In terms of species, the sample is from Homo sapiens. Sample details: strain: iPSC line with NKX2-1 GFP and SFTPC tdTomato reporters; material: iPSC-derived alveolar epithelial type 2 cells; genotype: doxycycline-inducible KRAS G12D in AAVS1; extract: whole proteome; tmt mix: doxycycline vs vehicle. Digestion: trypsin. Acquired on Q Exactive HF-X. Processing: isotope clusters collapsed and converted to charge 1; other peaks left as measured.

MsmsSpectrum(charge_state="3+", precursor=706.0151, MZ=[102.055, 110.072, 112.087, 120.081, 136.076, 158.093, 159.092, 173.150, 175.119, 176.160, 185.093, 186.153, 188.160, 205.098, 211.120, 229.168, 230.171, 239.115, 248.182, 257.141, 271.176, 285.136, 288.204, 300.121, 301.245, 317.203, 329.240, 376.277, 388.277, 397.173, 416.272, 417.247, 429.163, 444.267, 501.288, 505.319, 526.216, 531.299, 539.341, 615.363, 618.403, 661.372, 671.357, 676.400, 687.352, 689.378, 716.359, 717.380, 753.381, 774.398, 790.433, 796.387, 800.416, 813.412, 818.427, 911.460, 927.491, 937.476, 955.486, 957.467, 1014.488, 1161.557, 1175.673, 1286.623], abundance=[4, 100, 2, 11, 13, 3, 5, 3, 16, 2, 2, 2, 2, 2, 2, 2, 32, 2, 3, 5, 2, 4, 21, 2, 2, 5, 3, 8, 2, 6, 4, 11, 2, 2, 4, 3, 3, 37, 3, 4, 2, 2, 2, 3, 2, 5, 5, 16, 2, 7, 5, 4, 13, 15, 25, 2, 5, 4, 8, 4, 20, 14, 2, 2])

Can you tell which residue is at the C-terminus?
R, that is, arginine.

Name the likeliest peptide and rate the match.
[TMT6plex]-SVDWTHFGGSPPSDEIR (confidence 99%)

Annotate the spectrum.
175.119 = y1; 288.204 = y2; 417.247 = y3; 716.359 = y6; 813.412 = y7; 957.467 = y9; 1014.488 = y10; 1161.557 = y11; 317.203 = b1; 416.272 = b2; 531.299 = b3; 717.380 = b4; 818.427 = b5; 955.486 = b6; 158.093 = y1-NH3; 271.176 = y2-NH3; 796.387 = y7-NH3; 800.416 = b5-H2O; 937.476 = b6-H2O; 388.277 = a2; 790.433 = a5; 927.491 = a6; 185.093 = internal SP; 205.098 = internal FG; 211.120 = internal TH-CO; 239.115 = internal TH; 257.141 = internal HF-CO; 285.136 = internal HF; 300.121 = internal PSD; 397.173 = internal PPSD; 429.163 = internal PSDE; 526.216 = internal PPSDE; 102.055 = immonium E; 110.072 = immonium H; 112.087 = immonium R-NH3; 120.081 = immonium F; 159.092 = immonium W; 230.171 = cleaved tag

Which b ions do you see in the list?
b1, b2, b3, b4, b5 and b6.